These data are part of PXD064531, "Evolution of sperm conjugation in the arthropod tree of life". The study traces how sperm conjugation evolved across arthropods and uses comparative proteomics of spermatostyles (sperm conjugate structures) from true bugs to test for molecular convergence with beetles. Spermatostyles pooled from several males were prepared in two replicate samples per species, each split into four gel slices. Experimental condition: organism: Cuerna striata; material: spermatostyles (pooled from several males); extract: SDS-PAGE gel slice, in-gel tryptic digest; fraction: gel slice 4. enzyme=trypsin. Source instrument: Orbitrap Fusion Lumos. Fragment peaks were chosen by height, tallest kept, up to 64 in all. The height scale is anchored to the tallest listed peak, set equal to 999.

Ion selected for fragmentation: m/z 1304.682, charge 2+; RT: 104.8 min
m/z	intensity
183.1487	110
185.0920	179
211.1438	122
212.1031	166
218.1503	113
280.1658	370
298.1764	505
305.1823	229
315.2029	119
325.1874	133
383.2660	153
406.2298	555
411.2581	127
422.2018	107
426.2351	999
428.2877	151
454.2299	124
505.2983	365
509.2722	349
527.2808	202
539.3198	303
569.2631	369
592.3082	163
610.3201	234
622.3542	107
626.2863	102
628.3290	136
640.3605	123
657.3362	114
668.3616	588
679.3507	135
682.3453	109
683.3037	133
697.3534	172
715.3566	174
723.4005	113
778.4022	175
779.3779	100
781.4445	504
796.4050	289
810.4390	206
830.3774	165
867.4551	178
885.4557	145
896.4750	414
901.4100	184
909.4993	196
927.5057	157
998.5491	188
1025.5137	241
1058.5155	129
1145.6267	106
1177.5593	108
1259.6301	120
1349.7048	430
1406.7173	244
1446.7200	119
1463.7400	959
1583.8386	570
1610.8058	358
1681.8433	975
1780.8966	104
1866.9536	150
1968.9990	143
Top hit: IPSLQTTSVAFGGPNLEDLYVTSAK
Match probability: 0.99
Formula: C117H186N28O39; Calculated mass: 2607.3432 Da
Labelled peaks: 183.15 is a2 | 185.09 is PS internal | 211.14 is b2 | 212.10 is PN internal | 218.15 is y2 | 280.17 is b3-H2O | 298.18 is b3 | 305.18 is y3 | 325.19 is PNL internal | 383.27 is a4 | 406.23 is y4 | 411.26 is b4 | 426.24 is PSLQ internal | 454.23 is PNLE internal | 505.30 is y5 | 527.28 is PSLQT internal | 539.32 is b5 | 622.35 is b6-H2O | 628.33 is PSLQTT internal | 640.36 is b6 | 668.36 is y6 | 682.35 is PNLEDL internal | 723.40 is b7-H2O | 781.44 is y7 | 810.44 is b8-H2O | 896.48 is y8 | 909.50 is b9-H2O | 927.51 is b9 | 998.55 is b10 | 1025.51 is y9 | 1145.63 is b11 | 1349.70 is y12 | 1406.72 is y13 | 1446.72 is y14-NH3 | 1463.74 is y14 | 1583.84 is b16 | 1610.81 is y15 | 1681.84 is y16 | 1780.90 is y17 | 1969.00 is y19